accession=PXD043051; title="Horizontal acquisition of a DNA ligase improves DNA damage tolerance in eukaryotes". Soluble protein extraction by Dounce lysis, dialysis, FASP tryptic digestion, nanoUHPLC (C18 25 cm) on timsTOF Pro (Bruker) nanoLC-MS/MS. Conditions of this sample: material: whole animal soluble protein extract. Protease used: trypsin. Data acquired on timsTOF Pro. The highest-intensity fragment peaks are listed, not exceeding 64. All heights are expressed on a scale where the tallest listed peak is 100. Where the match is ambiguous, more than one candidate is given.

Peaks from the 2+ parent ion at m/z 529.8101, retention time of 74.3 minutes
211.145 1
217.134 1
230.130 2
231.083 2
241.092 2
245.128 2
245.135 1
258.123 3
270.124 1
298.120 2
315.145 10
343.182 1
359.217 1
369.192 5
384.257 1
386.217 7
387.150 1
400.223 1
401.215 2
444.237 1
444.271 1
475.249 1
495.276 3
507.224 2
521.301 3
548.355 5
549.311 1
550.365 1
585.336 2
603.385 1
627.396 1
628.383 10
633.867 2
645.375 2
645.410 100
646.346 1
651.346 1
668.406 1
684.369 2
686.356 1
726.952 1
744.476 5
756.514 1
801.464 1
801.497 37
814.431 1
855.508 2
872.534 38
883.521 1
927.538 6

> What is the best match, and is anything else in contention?
WAGVPFILR
Chance of being right: 99%

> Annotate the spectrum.
217.134 (internal PF-28), 230.130 (a2), 245.128 (internal PF), 258.123 (b2), 315.145 (b3), 384.257 (y3-17), 401.215 (internal GVPF), 521.301 (precursor-17(2+)), 548.355 (y4), 628.383 (y5-17), 645.410 (y5), 744.476 (y6), 801.497 (y7), 855.508 (y8-17), 872.534 (y8)

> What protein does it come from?
Glucose-6-phosphate 1-dehydrogenase (EDS130_LOCUS9524, A0A814HHK7, Adineta ricciae), residues 359 to 367 (other genes whose proteins hold it: 7).

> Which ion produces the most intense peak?
The ion y5 gives the peak at m/z 645.410; it corresponds to the last 5 residues (PFILR), charge 1+.

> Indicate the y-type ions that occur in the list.
y4, y5, y6, y7 and y8.

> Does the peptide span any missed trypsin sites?
Count: 0.